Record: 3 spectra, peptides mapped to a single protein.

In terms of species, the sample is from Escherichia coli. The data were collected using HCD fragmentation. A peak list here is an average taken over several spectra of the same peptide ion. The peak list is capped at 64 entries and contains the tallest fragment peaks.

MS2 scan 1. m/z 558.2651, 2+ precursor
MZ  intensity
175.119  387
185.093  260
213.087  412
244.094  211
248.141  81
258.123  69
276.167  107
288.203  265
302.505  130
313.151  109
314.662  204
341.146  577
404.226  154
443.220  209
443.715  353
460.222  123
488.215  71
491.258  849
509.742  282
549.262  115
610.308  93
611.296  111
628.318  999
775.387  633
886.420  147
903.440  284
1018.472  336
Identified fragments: y1 (175.12), y2 (276.17), y3 (404.23), y4 (491.26), y5 (628.32), y5++ (314.66), y6 (775.39), y7 (903.44), y8 (1018.47), y8++ (509.74), b2 (213.09), b3 (341.15), b4 (488.22), y5-H2O (610.31), y5-NH3 (611.30), y7-NH3 (886.42), y7-H2O++ (443.22), y7-NH3++ (443.72), a2 (185.09), a4 (460.22), p-H2O++ (549.26), internal DQ (244.09)
Possible peptides:
#1 PDQFHSQTR (confidence 0.99)

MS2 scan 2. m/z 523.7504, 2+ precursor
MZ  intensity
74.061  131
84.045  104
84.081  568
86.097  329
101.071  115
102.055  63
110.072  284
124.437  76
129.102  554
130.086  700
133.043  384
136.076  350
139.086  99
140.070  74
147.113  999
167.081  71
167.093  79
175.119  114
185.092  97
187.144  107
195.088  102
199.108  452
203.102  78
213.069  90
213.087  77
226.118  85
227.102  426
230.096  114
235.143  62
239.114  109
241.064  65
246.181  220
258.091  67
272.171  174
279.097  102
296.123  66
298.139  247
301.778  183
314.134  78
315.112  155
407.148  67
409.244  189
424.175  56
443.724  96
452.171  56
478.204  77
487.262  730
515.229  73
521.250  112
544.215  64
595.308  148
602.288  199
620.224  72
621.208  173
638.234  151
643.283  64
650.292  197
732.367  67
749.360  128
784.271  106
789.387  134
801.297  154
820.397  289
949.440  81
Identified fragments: y1 (175.12), y4 (521.25), y5 (650.29), y6 (749.36), y7 (820.40), y8 (949.44), b2 (227.10), b3 (298.14), a2 (199.11), imm E-H2O (84.05), imm Q (101.07), imm E (102.06)
Possible peptides:
#1 PEAVEMQSR (confidence 0.99)

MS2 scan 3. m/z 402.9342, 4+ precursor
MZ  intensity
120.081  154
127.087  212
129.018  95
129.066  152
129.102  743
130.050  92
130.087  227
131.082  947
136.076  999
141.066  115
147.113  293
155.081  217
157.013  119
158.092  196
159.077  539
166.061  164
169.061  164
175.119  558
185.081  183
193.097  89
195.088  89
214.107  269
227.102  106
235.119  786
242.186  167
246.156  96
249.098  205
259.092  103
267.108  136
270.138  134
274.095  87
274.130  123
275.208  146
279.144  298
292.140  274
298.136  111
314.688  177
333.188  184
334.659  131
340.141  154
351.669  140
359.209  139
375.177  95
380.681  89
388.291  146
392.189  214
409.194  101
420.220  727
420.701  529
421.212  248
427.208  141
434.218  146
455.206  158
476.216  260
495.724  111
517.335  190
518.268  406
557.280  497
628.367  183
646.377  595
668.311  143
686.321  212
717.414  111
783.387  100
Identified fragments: y1 (175.12), y2 (246.16), y3 (333.19), y4 (420.22), y5 (557.28), y5++ (279.14), y6 (686.32), y7++ (392.19), y8++ (420.70), b2 (235.12), b3 (292.14), b4 (455.21), y1-NH3 (158.09), y5-H2O++ (270.14), y6-H2O (668.31), y6-H2O++ (334.66), y9-NH3++ (476.22), b3-H2O (274.13), a4 (427.21), internal GP-CO (127.09), internal SA-CO (131.08), internal SA-H2O (141.07), internal GP (155.08), internal SA (159.08), internal HG (195.09), internal PE (227.10), internal EH-H2O (249.10), internal EH (267.11), imm Y (136.08)
Possible peptides:
#1 PHGYEGQGPEHSSAR (confidence 0.99)

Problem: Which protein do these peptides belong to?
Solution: 2-oxoglutarate dehydrogenase E1 component (sucA, P0AFG3).

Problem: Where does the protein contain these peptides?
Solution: PDQFHSQTR (55-63), PEAVEMQSR (565-573), PHGYEGQGPEHSSAR (719-733).

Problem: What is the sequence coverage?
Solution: Covered residues: 33/933 (4%).